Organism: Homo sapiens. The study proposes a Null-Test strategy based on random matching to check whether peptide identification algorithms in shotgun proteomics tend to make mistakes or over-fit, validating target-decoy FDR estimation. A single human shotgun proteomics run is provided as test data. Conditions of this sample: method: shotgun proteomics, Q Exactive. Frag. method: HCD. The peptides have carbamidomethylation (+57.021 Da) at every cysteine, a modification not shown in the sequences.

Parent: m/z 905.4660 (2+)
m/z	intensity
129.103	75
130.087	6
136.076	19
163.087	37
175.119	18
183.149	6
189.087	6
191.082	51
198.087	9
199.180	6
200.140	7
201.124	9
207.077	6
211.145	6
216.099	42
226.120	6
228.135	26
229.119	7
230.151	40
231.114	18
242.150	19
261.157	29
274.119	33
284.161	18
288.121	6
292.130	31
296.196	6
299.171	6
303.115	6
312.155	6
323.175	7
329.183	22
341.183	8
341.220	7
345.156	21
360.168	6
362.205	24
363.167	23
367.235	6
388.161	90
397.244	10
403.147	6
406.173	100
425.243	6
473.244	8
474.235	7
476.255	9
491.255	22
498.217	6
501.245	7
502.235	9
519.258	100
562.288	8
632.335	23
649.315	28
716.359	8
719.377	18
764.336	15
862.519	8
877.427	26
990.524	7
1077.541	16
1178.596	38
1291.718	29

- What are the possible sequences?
    (+43.01)-FTNLLTSILDSAETKN, 99%

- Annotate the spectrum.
  163.087 (a1), 189.087 (int. TS), 191.082 (b1), 198.087 (int. TN-H2O), 200.140 (int. NL-CO), 201.124 (int. SI), 216.099 (int. TN), 228.135 (int. NL), 229.119 (int. LD), 230.151 (int. TK), 261.157 (y2), 274.119 (b2-H2O), 288.121 (int. SAE), 292.130 (b2), 329.183 (int. TNL), 341.220 (int. NLL), 362.205 (y3), 388.161 (b3-H2O), 403.147 (int. DSAE), 406.173 (b3), 473.244 (y4-H2O), 491.255 (y4), 501.245 (b4-H2O), 502.235 (b4-NH3), 519.258 (b4), 562.288 (y5), 632.335 (b5), 649.315 (y6), 716.359 (b6-NH3), 764.336 (y7), 877.427 (y8), 990.524 (y9), 1077.541 (y10), 1178.596 (y11)

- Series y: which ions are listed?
  y2, y3, y4, y5, y6, y7, y8, y9, y10 and y11.